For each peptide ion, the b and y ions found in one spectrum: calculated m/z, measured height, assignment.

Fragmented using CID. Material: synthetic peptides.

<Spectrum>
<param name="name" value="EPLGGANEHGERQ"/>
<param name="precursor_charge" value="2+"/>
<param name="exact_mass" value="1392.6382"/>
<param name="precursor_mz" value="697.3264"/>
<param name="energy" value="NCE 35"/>
<mass>227.1026 303.1775 340.1867 378.1752 397.2082 432.2201 435.1967 453.2092 454.2296 470.7152 481.7200 489.2416 499.2259 525.2667 527.7367 584.2787 624.2918 626.3005 632.8051 639.3097 755.3431 768.3522 869.3860 905.4112 940.4232 962.4326 997.4446 1054.4661 1091.4752 1167.5502 1247.5763</mass>
<ab>1 21 1 1 2 10 2 1 3 4 1 62 10 4 54 72 51 46 100 3 19 7 29 14 10 4 13 31 8 4 1</ab>
<assignment>"b2+" "y2+" "b3+" "y6++" "b4+" "y3+" "y7++" "b9++" "b5+" "y8++" "b10++" "y4+" "y9++" "b6+" "y10++" "y11++" "b12++" "y5+" "y12++" "b7+" "y6+" "b8+" "y7+" "b9+" "y8+" "b10+" "y9+" "y10+" "b11+" "y11+" "b12+"</assignment>
</Spectrum>

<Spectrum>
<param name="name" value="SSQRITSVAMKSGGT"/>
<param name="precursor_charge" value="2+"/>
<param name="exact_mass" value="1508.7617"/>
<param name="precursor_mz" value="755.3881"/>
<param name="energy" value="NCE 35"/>
<mass>303.1299 321.1405 326.1602 375.6944 419.2104 430.2352 449.2354 459.2310 465.7538 526.2762 531.2740 572.3151 580.2759 595.3215 604.3268 638.8375 651.3130 667.3483 668.3561 673.3628 695.8590 750.3815 760.3948 837.4135 859.4632 930.5003 938.4612 1051.5452 1061.5408 1189.6357 1207.6464 1276.6678 1333.6892</mass>
<ab>6 2 1 1 1 1 25 6 3 1 2 10 19 3 5 39 35 22 11 17 19 1 3 9 70 56 7 4 100 24 1 1 1</ab>
<assignment>"b3+" "y4+" "y7++" "y8++" "y9++" "b8++" "y5+" "b4+" "b9++" "y11++" "b10++" "b5+" "y6+" "b11++" "y12++" "b12++" "y7+" "b13++" "y13++" "b6+" "b14++" "y8+" "b7+" "y9+" "b8+" "b9+" "y10+" "y11+" "b10+" "b11+" "y12+" "b12+" "b13+"</assignment>
</Spectrum>

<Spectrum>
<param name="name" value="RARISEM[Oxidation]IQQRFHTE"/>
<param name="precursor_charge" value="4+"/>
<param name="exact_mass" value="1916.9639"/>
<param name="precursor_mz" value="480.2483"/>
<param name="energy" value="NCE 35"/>
<mass>148.0604 166.4484 192.6269 193.5871 195.4591 228.1455 230.4504 238.4733 249.1081 249.1690 273.1366 287.4851 292.6850 315.8228 325.1798 345.1719 357.2063 384.2466 386.1670 402.5292 409.2012 430.7240 445.5434 462.5858 473.2305 487.2660 497.3307 511.6087 533.2354 551.2953 557.2950 564.2825 590.9775 603.2902 615.3246 667.8115 689.3365 693.3751 711.3275 713.4053 766.9094 767.8696 817.3951 860.4407 881.4387 945.4537 973.5248 1058.5377 1229.6420</mass>
<ab>2 1 1 1 1 1 1 1 9 9 1 1 1 1 1 1 4 1 1 2 1 5 2 6 2 2 1 6 1 3 100 1 5 1 3 1 1 1 1 1 1 1 1 1 1 1 1 1 1</ab>
<assignment>"y1+" "b4+++" "b3++" "y3++" "b5+++" "b2+" "y5+++" "b6+++" "y2+" "b4++" "y6+++" "b7+++" "b5++" "y7+++" "b8+++" "y5++" "b6++" "b3+" "y3+" "y9+++" "y6++" "b7++" "y10+++" "b11+++" "y7++" "b8++" "b4+" "b12+++" "y4+" "b9++" "b13+++" "y13+++" "b14+++" "y9++" "b10++" "y10++" "y5+" "b11++" "y11++" "b6+" "b12++" "y12++" "y6+" "b7+" "y14++" "y7+" "b8+" "y8+" "b10+"</assignment>
</Spectrum>

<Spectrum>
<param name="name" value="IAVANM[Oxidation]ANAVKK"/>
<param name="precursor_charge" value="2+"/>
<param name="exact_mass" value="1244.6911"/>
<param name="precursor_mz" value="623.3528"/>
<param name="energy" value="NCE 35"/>
<mass>185.1284 275.2078 284.1969 315.7003 355.2340 374.2762 389.2180 445.3133 446.2395 469.2769 481.7580 531.2922 550.3000 559.3562 566.8108 616.3123 630.3933 687.3494 777.4287 801.3923 872.4294 891.4717 962.5088 971.4979 1061.5771 1099.5929 1132.6143</mass>
<ab>6 11 10 1 4 5 1 7 14 3 37 100 2 12 41 1 13 1 15 2 6 41 43 16 13 4 1</ab>
<assignment>"b2+" "y2+" "b3+" "y6++" "b4+" "y3+" "y7++" "y4+" "y8++" "b5+" "y9++" "y10++" "b11++" "y5+" "y11++" "b6+" "y6+" "b7+" "y7+" "b8+" "b9+" "y8+" "y9+" "b10+" "y10+" "b11+" "y11+"</assignment>
</Spectrum>

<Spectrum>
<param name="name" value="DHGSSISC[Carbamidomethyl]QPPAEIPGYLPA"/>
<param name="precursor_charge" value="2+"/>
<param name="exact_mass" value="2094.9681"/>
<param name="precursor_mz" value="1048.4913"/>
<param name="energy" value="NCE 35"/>
<mass>300.1918 310.1146 397.1466 463.2551 484.1786 520.2766 535.2220 597.2627 617.3293 619.2670 683.7883 684.2947 730.4134 740.3303 788.8566 817.3674 844.3254 859.4560 898.8990 930.4931 955.4411 972.3840 990.9778 1003.9675 1027.5459 1069.4368 1124.5986 1166.4895 1237.5266 1252.6572 1366.5692 1412.6879 1479.6533 1499.7198 1576.7061 1612.8040 1633.7275 1699.8359 1796.7908 1843.8895 1909.8749</mass>
<ab>1 1 1 1 1 1 1 2 18 1 1 1 5 1 1 1 2 1 27 1 100 27 2 7 3 2 22 1 2 1 6 1 34 2 1 1 1 1 3 1 8</ab>
<assignment>"y3+" "b3+" "b4+" "y4+" "b5+" "y5+" "b10++" "b6+" "y6+" "b12++" "b13++" "b7+" "y7+" "b14++" "b15++" "b16++" "b8+" "y8+" "b17++" "y9+" "b18++" "b9+" "y19++" "b19++" "y10+" "b10+" "y11+" "b11+" "b12+" "y12+" "b13+" "y13+" "b14+" "y14+" "b15+" "y15+" "b16+" "y16+" "b17+" "y18+" "b18+"</assignment>
</Spectrum>

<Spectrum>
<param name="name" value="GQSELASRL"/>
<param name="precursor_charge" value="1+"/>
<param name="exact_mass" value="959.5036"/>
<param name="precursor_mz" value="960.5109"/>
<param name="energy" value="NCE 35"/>
<mass>273.1194 288.2030 375.2350 402.1619 446.2722 515.2460 559.3562 586.2831 673.3151 688.3988 775.4308 829.4163 903.4894</mass>
<ab>1 2 8 2 32 6 86 12 2 13 14 100 2</ab>
<assignment>"b3+" "y2+" "y3+" "b4+" "y4+" "b5+" "y5+" "b6+" "b7+" "y6+" "y7+" "b8+" "y8+"</assignment>
</Spectrum>

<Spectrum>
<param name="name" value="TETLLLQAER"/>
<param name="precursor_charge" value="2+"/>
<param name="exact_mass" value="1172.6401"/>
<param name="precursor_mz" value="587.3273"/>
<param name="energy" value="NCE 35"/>
<mass>175.1190 231.0975 304.1616 308.6743 332.1452 365.2163 375.1987 445.2293 472.2822 503.2572 536.8035 558.3134 616.3413 671.3974 729.4254 799.4560 842.5094 870.4931 943.5571 999.5357 1072.5997</mass>
<ab>3 20 21 1 11 1 34 12 13 68 1 38 100 33 64 17 24 18 69 12 1</ab>
<assignment>"y1+" "b2+" "y2+" "y5++" "b3+" "y6++" "y3+" "b4+" "y8++" "y4+" "y9++" "b5+" "y5+" "b6+" "y6+" "b7+" "y7+" "b8+" "y8+" "b9+" "y9+"</assignment>
</Spectrum>

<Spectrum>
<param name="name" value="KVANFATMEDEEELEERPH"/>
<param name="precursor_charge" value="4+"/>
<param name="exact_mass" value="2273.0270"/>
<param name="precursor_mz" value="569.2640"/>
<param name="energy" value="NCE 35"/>
<mass>180.0959 205.1190 207.1290 223.1101 228.1707 253.1295 260.8048 269.6403 280.6632 299.2078 303.8190 316.1818 334.1616 366.7056 389.8474 390.7036 409.2306 413.2507 428.1897 432.2258 455.2249 471.2039 496.7471 514.8841 519.7462 538.2732 548.5667 554.2606 584.2675 618.7819 631.3562 641.7809 659.2828 667.3158 674.6422 683.3032 706.3022 715.9846 732.4039 747.8245 771.8224 780.3999 804.3665 822.3463 857.8649 863.4444 909.4424 988.4205 992.4870 1011.4597 1038.4851 1073.4733 1167.5277 1236.5565 1282.5546</mass>
<ab>1 1 1 1 1 2 2 3 1 1 1 17 2 5 1 12 9 3 1 3 4 2 5 12 9 13 30 4 7 1 11 43 1 16 12 1 57 9 5 1 27 6 1 100 3 1 1 1 1 1 1 1 1 1 1</ab>
<assignment>"y4+++" "y3++" "b4++" "y5+++" "b2+" "y2+" "y6+++" "y4++" "b5++" "b3+" "y7+++" "b6++" "y5++" "b7++" "y9+++" "y6++" "y3+" "b4+" "y10+++" "b8++" "y7++" "y11+++" "b9++" "y12+++" "y8++" "y4+" "y13+++" "b10++" "y9++" "b11++" "b6+" "y10++" "y16+++" "y5+" "b17+++" "b12++" "y11++" "y18+++" "b7+" "b13++" "y12++" "y6+" "b14++" "y13++" "y14++" "b8+" "y7+" "y16++" "b9+" "b17++" "y8+" "y18++" "y9+" "b11+" "y10+"</assignment>
</Spectrum>

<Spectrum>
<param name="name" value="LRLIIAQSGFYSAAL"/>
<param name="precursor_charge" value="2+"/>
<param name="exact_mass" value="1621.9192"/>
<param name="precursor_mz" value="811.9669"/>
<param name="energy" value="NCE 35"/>
<mass>270.1924 274.1761 361.2082 383.2765 448.2898 496.3606 524.2715 550.3348 609.4446 631.8664 671.3399 680.4818 710.9010 728.3614 746.4196 755.4248 808.5403 815.3934 895.5724 943.4520 952.5938 1014.4891 1099.6622 1127.5731 1240.6572 1262.7256 1349.7576 1353.7413 1420.7947 1491.8318 1509.8424</mass>
<ab>3 1 4 3 1 16 9 2 40 7 4 29 39 9 100 16 1 1 11 9 6 23 23 10 2 21 6 2 6 1 1</ab>
<assignment>"b2+" "y3+" "y4+" "b3+" "b8++" "b4+" "y5+" "b10++" "b5+" "b11++" "y6+" "b6+" "b13++" "y7+" "b14++" "y14++" "b7+" "y8+" "b8+" "y9+" "b9+" "y10+" "b10+" "y11+" "y12+" "b11+" "b12+" "y13+" "b13+" "b14+" "y14+"</assignment>
</Spectrum>

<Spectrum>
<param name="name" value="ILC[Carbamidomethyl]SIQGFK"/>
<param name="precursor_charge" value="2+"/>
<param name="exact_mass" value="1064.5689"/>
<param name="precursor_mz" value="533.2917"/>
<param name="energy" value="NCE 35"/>
<mass>227.1754 240.1343 294.1812 340.1923 351.2027 387.2061 420.2076 474.2381 476.7497 479.2613 587.3221 592.3453 679.3774 715.3807 772.4022 839.4080 919.4706 952.4921</mass>
<ab>17 1 1 1 9 12 22 2 14 9 3 3 23 5 1 100 7 5</ab>
<assignment>"b2+" "y4++" "y2+" "y6++" "y3+" "b3+" "y7++" "b4+" "y8++" "y4+" "b5+" "y5+" "y6+" "b6+" "b7+" "y7+" "b8+" "y8+"</assignment>
</Spectrum>

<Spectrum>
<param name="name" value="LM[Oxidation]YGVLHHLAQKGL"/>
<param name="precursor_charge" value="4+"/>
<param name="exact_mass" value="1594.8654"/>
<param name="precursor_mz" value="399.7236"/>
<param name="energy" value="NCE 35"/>
<mass>132.1019 159.1128 189.1234 223.1421 256.1572 258.6606 261.1267 301.8435 315.2027 317.2183 323.1655 339.5382 360.8601 372.5610 383.7321 384.5392 391.5681 415.7151 424.1901 427.2254 445.2769 445.9226 452.2616 469.9237 481.2115 484.2446 488.9308 494.9344 508.8036 516.3140 540.7866 558.3378 576.3051 580.2800 586.8486 629.3981 640.3344 668.3802 693.3640 732.8926 766.4570 830.4229 903.5159 967.4818</mass>
<ab>3 1 2 1 1 2 5 6 9 3 3 24 6 5 80 18 7 1 2 7 13 98 67 6 10 31 7 100 35 11 18 3 1 16 28 6 4 4 1 1 5 1 1 1</ab>
<assignment>"y1+" "y3++" "y2+" "y4++" "y7+++" "y5++" "b2+" "y8+++" "y6++" "y3+" "b8+++" "y9+++" "b9+++" "y10+++" "y7++" "b10+++" "y11+++" "b7++" "b3+" "b11+++" "y4+" "y12+++" "y8++" "b12+++" "b4+" "b8++" "b13+++" "y13+++" "y9++" "y5+" "b9++" "y10++" "b10++" "b5+" "y11++" "y6+" "b11++" "y12++" "b6+" "b13++" "y7+" "b7+" "y8+" "b8+"</assignment>
</Spectrum>

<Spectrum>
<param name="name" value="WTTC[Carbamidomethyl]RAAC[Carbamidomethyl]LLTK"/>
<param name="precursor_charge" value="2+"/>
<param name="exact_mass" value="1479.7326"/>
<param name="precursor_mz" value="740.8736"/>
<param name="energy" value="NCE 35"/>
<mass>248.1605 288.1343 353.2018 361.2445 389.1819 424.1976 466.7709 474.3286 504.2129 546.7863 549.2126 560.7549 597.3101 617.2970 634.3593 647.8339 667.8209 705.3137 705.3964 776.3508 776.4335 847.3879 932.5346 1007.4186 1092.5653 1120.5027 1193.6129 1233.5867 1294.6606 1334.6344</mass>
<ab>24 3 1 20 1 1 3 13 8 25 13 15 20 12 19 15 11 28 28 17 17 28 4 17 15 50 9 100 2 34</ab>
<assignment>"y2+" "b2+" "y6++" "y3+" "b3+" "b7++" "y8++" "y4+" "b8++" "y9++" "b4+" "b9++" "y10++" "b10++" "y5+" "y11++" "b11++" "b5+" "y6+" "b6+" "y7+" "b7+" "y8+" "b8+" "y9+" "b9+" "y10+" "b10+" "y11+" "b11+"</assignment>
</Spectrum>